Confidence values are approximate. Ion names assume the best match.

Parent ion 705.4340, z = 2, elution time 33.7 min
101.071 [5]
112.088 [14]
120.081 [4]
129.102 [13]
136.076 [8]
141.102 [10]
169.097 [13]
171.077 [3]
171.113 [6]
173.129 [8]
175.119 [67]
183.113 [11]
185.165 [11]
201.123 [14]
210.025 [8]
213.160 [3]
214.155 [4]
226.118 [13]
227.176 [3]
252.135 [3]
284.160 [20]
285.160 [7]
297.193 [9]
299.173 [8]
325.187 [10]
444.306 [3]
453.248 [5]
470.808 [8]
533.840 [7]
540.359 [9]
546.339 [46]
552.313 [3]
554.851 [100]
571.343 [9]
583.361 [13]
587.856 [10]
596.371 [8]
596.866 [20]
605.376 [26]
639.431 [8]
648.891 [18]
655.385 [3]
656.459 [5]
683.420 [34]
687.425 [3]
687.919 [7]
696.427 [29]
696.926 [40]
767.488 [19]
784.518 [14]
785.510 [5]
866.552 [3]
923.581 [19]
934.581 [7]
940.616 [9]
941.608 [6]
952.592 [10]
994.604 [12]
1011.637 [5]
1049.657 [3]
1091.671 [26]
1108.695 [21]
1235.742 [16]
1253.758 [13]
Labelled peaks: y10^2 (554.851) | y1 (175.119) | y10-NH3^2 (546.339) | parent-NH3^2 (696.926) | parent-H2O^2 (696.427) | y11^2 (605.376) | y10-NH3 (1091.671) | y10 (1108.695) | b3-H2O (284.160) | y11-NH3^2 (596.866) | y8-NH3 (923.581) | y6-NH3 (767.488) | y12^2 (648.891) | b12 (1235.742) | b2 (201.123) | immonium R-NH3 (112.088) | y6 (784.518) | PAG internal (226.118) | PA internal (169.097) | y9-NH3 (994.604) | VI-CO internal (185.165) | b2-H2O (183.113) | PAGV internal (325.187) | PA-CO internal (141.102) | y8 (940.616) | y4-NH3 (540.359) | y8^2 (470.808) | y5-NH3 (639.431) | y11-H2O^2 (596.371) | a2 (173.129) | y5 (656.459) | PAGVQ internal (453.248) | y9 (1011.637) | immonium Q (101.071) | IL internal (227.176) | y3 (444.306) | PAGVQV internal (552.313) | VI internal (213.160) | y7-NH3 (866.552)
Top candidate: LSTPAGVQVILRR - almost certain, 99%
Molecular formula: C62H112N20O17
Monoisotopic mass: 1408.8514 Da
Precursor error: +1.4 ppm
Intensity explained: 77%
Bonds covered: 9 of 12
Source protein: Large ribosomal subunit protein bL34m (MRPL34, Q9BQ48)
Species: Homo sapiens

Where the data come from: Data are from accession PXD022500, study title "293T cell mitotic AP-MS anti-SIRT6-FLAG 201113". The sample comes from Homo sapiens. Conditions of this sample: strain: HEK293T; material: cells; treatment: paclitaxel (mitotic arrest); time: mitosis; medium: DMEM with 10% fetal bovine serum; extract: anti-FLAG immunoprecipitation, in-gel digest. Protein cleavage by trypsin. Acquisition: HCD on Q Exactive HF.